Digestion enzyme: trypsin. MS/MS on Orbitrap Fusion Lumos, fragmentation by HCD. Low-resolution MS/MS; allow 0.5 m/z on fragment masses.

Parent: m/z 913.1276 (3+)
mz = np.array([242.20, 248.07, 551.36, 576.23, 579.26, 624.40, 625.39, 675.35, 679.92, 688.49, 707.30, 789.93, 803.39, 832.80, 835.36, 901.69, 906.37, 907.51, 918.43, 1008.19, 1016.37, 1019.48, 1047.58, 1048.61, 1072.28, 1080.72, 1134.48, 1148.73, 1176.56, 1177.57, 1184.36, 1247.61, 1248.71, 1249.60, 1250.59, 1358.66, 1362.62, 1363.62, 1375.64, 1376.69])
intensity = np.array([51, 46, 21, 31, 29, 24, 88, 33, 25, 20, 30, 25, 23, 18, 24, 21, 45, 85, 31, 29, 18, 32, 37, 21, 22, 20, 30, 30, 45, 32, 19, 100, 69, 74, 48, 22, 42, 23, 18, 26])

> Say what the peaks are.
248.07 (y2), 576.23 (y5), 675.35 (y6), 803.39 (y7), 918.43 (y8), 1047.58 (y9), 1176.56 (y10), 1247.61 (y11), 624.40 (y11^2), 1375.64 (y12), 688.49 (y12^2), 1016.37 (y18^2), 1148.73 (y20^2), 1184.36 (y21^2), 789.93 (y21^3), 832.80 (y22^3), 242.20 (b2), 579.26 (b5), 707.30 (b6), 835.36 (b7), 906.37 (b8), 1019.48 (b9), 1134.48 (b10), 1249.60 (b11), 625.39 (b11^2), 1362.62 (b12), 1358.66 (y12-17), 901.69 (b16-18^2 or b16-17^2), 1048.61 (y9 13C), 1177.57 (y10 13C), 1250.59 (b11 13C), 1363.62 (b12 13C)

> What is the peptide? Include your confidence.
* LQEAHQQALDDLQAEEDKVNTLTK	confident

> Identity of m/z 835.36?
The signal at m/z 835.36 corresponds to b7, namely the first 7 residues (LQEAHQQ), charge 1+.